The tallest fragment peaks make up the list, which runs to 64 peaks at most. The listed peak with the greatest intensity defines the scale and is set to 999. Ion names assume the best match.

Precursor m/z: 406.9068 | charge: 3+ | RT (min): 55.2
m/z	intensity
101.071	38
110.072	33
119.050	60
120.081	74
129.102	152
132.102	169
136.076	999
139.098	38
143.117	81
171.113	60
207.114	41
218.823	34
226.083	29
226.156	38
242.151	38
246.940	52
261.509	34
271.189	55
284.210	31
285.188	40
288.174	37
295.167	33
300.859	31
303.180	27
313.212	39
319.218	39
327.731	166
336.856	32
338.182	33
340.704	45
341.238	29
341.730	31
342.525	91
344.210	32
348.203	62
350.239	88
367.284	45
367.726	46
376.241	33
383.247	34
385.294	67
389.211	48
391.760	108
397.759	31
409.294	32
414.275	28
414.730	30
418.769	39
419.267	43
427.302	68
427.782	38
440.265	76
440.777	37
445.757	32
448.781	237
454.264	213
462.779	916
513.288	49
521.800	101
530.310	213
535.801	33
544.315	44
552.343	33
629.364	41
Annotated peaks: [(136.076, "imm(Y)"), (462.779, "b7^2+"), (454.264, "b7-NH3^2+"), (132.102, "y1"), (544.315, "b8^2+"), (285.188, "b4^2+"), (313.212, "b2"), (242.151, "internal QL"), (101.071, "imm(Q)"), (552.343, "b4-NH3"), (295.167, "y2"), (535.801, "b8-NH3^2+"), (341.730, "b5^2+")]
Peptide call: RRKQLQNYL
Confidence: confident, 98%
Modifications: none
Error: -0.6 ppm
Share of listed intensity explained: 47%
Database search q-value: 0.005
Protein's organism: Homo sapiens
Precursor neutral mass: 1217.699 Da
Order taken from the database: K3-Q4, Q6-N7

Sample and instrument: The analysed material came from Homo sapiens. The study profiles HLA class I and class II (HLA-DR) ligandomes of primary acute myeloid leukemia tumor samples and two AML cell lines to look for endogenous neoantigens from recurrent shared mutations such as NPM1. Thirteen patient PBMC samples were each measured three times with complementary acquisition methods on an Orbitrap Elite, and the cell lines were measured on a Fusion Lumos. Recorded for this sample: material: peripheral blood mononuclear cells; clinical group: acute myeloid leukemia; extract: HLA-bound peptides (immunoprecipitation). Which protease was used? None; the peptides were measured undigested. Precursor fragmentation: HCD.